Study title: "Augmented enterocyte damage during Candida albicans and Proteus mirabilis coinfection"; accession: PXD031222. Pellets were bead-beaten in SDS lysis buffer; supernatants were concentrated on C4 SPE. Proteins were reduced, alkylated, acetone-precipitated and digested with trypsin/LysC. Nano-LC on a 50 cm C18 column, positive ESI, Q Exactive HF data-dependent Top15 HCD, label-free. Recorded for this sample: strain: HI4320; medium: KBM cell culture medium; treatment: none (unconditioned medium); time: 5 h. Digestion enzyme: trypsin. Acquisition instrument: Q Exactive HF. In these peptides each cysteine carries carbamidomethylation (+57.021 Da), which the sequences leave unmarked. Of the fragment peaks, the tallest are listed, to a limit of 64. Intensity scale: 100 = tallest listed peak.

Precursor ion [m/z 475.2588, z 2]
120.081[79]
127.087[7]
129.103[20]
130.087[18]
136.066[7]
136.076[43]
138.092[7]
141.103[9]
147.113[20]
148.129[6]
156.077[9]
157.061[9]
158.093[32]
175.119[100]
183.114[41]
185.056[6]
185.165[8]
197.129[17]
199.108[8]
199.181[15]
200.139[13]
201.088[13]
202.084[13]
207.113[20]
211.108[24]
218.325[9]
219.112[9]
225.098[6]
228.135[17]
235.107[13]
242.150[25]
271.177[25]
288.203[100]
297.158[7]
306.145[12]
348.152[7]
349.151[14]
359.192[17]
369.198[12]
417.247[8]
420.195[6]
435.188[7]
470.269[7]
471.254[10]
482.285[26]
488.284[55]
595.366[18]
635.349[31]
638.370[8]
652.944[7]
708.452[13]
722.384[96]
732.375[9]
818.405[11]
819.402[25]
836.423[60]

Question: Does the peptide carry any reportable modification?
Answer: No, none to report.

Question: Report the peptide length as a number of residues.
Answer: Length: 8 residues.

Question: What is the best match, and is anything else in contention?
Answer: INSFAELR
Confidence: confident, 99%

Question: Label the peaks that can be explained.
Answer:
ion	m/z
y1	175.119
y2	288.203
y3	417.247
y4	488.284
y5	635.349
y6	722.384
y7	836.423
b2	228.135
y1-NH3	158.093
y2-NH3	271.177
y4-H2O	470.269
y4-NH3	471.254
y7-NH3	819.402
b2-NH3	211.108
b3-H2O	297.158
a2	200.139
AE internal	201.088
NS internal	202.084
SF-CO internal	207.113
FA internal	219.112
SF internal	235.107
SFA internal	306.145
NSF internal	349.151
SFAE internal	435.188
imm F	120.081

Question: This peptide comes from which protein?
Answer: Protease (degQ, B4EXL6, Proteus mirabilis), residues 327 to 334.

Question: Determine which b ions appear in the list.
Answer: b2.

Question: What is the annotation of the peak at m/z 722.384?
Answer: m/z 722.384 = y6; the last 6 residues (SFAELR), charge 1+.